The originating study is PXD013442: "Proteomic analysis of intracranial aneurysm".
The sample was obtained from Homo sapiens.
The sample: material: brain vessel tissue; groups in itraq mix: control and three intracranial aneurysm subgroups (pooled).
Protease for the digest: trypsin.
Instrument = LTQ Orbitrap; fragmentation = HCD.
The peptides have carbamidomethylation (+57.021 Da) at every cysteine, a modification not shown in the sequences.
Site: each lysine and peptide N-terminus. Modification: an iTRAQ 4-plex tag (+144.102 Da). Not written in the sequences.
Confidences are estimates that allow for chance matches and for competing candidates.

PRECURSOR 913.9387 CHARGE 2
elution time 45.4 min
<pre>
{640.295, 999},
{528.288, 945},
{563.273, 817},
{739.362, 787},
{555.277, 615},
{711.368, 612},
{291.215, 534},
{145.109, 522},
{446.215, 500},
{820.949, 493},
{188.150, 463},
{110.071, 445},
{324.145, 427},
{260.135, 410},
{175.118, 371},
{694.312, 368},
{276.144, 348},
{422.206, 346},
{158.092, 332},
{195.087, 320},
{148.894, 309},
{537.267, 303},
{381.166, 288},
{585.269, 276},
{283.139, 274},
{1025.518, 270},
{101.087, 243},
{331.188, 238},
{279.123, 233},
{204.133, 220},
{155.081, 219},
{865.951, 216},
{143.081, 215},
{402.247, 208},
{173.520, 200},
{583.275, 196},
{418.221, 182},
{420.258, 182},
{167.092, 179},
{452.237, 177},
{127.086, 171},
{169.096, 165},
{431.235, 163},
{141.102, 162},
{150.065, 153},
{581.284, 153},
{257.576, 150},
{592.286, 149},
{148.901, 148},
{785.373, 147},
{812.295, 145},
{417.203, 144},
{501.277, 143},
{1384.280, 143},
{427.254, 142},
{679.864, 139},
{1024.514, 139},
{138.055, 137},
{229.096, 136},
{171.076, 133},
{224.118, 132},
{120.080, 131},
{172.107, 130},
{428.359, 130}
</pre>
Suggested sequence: DWHGVPGQVDAAM(ox)AGR (0.90)
Chemical formula: C75[13C]3H119N24[15N]O24S | Theoretical neutral mass: 1825.8652 Da | Residues the ladder does not order: P6-D10, A11-G15
Ion assignments: 175.12 y1, 592.29 y6, 260.14 b1, 446.22 b2, 583.28 b3, 640.30 b4, 739.36 b5, 158.09 y1-NH3, 528.29 y6-CH4SO, 1024.51 y11-CH4SO, 418.22 a2, 555.28 a3, 711.37 a5, 283.14 int. PGQ, 381.17 int. WHG, 110.07 immonium H, 145.11 intact tag